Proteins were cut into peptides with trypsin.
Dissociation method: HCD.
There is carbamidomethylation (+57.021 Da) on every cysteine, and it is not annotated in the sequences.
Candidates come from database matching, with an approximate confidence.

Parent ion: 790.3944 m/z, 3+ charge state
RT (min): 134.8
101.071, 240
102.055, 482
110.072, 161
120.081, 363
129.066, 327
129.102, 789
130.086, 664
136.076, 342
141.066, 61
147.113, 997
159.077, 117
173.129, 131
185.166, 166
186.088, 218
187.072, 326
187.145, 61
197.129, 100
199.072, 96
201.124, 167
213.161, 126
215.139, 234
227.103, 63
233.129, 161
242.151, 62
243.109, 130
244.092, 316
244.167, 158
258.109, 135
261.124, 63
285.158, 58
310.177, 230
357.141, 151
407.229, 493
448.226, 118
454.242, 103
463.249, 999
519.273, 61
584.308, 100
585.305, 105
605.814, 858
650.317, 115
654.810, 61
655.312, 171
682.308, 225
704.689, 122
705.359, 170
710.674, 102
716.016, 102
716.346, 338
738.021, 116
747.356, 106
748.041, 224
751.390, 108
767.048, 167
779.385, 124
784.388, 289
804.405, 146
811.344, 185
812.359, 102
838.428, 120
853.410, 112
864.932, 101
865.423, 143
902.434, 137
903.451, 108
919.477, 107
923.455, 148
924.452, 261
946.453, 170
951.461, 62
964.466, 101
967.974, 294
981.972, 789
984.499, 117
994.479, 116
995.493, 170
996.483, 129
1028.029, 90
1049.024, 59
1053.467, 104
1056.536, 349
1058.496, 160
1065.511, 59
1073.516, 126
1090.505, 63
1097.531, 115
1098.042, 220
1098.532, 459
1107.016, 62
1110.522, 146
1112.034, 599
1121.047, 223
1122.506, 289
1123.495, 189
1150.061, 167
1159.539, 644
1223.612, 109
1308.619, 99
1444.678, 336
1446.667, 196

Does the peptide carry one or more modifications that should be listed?
No, none to report.

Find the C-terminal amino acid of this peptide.
Lysine, symbol K.

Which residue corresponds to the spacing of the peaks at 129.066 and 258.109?
Measured gap 129.043 versus residue mass 129.043: a match to glutamate (E).

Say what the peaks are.
147.113 = y1; 310.177 = y2; 407.229 = y3; 463.249 = y7 2+; 1097.531 = y9; 605.814 = y10 2+; 784.388 = y13 2+; 984.499 = y16 2+; 1028.029 = y17 2+; 1056.536 = y18 2+; 704.689 = y18 3+; 1121.047 = y19 2+; 129.066 = b2; 258.109 = b3; 1159.539 = b11; 1444.678 = b14; 864.932 = b16 2+; 946.453 = b17 2+; 981.972 = b18 2+; 1112.034 = b20 2+; 129.102 = y1-H2O; 130.086 = y1-NH3; 1308.619 = y11-NH3; 654.810 = y11-NH3 2+; 101.071 = a2; 159.077 = int(GE-CO); 187.072 = int(GE); 233.129 = int(PY-CO); 244.092 = int(DQ); 261.124 = int(PY); 102.055 = Imm-E; 136.076 = Imm-Y

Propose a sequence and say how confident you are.
AGEGSMLRLEDLGDQRYAPYK (confidence 0.99)